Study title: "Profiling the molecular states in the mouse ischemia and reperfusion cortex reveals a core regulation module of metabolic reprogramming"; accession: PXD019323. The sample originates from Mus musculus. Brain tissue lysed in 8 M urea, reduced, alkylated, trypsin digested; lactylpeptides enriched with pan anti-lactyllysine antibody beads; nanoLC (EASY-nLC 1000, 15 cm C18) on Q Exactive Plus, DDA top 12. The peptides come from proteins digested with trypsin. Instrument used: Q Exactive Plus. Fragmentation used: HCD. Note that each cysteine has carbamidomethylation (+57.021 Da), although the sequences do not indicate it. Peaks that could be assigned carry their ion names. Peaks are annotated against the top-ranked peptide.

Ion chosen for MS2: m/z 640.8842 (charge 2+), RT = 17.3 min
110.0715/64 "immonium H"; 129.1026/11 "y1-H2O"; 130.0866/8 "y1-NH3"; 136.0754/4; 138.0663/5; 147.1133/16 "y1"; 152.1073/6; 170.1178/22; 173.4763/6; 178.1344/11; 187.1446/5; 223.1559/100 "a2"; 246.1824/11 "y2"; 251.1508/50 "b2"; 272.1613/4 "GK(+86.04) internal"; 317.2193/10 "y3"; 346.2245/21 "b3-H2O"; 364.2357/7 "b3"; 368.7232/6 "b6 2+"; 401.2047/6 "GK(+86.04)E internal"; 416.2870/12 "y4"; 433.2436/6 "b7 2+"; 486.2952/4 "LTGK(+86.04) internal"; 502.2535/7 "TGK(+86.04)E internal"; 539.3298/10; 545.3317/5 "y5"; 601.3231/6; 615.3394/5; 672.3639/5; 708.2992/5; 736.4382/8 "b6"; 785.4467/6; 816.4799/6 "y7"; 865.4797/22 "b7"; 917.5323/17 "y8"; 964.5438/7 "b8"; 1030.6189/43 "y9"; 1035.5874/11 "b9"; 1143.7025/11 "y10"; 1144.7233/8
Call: HILTGK(+86.04)EVAVK
Est. probability: 90%
Monoisotopic mass: 1279.7500 Da; Precursor error: +3.0 ppm; Cleavages seen: 9 of 10; Source protein: Serine/threonine-protein kinase MARK2 (Mark2, Q05512); Taxon: Mus musculus; Precursor neutral mass: 1279.754 Da